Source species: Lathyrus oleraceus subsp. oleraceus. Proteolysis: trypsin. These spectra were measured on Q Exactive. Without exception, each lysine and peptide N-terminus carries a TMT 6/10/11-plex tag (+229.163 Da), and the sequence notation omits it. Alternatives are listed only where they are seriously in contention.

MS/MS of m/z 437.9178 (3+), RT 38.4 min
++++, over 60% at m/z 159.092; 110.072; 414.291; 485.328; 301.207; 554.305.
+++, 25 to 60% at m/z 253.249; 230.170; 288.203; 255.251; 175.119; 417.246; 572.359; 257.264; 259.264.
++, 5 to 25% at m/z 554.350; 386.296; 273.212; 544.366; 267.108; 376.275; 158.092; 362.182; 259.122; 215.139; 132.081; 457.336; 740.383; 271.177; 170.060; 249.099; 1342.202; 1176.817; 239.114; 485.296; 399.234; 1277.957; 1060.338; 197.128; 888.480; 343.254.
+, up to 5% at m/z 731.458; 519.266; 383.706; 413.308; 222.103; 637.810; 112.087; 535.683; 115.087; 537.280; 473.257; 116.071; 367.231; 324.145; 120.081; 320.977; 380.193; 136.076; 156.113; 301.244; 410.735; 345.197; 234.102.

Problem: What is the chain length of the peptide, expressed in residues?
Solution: Its length is 9 residues.

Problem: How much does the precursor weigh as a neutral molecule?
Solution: Computed: 1310.732 Da. Method: (m/z − 1.00728) × 3.

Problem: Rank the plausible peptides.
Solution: AIASWHEIR
Chance of being right: 99%
Not ruled out: n/a

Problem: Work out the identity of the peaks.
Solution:
H immonium: 110.072
R-NH3 immonium: 112.087
y1-NH3: 158.092
W immonium: 159.092
y1: 175.119
cleaved tag: 230.170
internal HE-CO: 239.114
internal HE-H2O: 249.099
internal HE: 267.108
y2-NH3: 271.177
a1: 273.212
y2: 288.203
b1: 301.207
internal WH: 324.145
y5-NH3^2: 362.182
internal HEI: 380.193
a2: 386.296
y3-H2O: 399.234
b2: 414.291
y3: 417.246
a3: 457.336
b3: 485.328
y4-NH3: 537.280
a4: 544.366
y4: 554.305
b4-H2O: 554.350
b4: 572.359
y5: 740.383

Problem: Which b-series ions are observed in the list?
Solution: b1, b2, b3 and b4.

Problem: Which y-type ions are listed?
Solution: y1, y2, y3, y4 and y5.